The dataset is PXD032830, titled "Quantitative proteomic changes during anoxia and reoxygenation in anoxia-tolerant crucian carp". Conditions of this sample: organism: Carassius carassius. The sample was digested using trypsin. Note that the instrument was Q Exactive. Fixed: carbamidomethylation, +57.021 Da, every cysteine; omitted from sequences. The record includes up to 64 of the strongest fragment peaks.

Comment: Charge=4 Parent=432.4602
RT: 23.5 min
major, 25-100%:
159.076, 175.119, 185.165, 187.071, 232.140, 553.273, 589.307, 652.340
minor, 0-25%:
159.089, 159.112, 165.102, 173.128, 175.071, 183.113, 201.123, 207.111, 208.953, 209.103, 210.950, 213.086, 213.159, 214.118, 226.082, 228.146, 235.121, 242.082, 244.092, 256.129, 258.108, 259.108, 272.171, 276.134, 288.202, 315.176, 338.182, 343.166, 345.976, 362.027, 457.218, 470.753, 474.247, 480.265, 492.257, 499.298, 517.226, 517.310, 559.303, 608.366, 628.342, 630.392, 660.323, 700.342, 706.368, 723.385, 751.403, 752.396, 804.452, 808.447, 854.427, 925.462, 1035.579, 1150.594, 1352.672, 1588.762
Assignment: SSVNEVDAAMDARPHK (confidence 90%)
Modifications: none
Matched intensity: 12%
Cleavages seen: 6 of 15
Observed mass: 1725.812 Da
Fragment annotation: y5 = 608.366, y6 +D = 723.385, y7 +M = 854.427, y8 +A = 925.462, b2 +SS = 175.071, b5 +VNE = 517.226, y6-NH3 = 706.368, b3-H2O = 256.129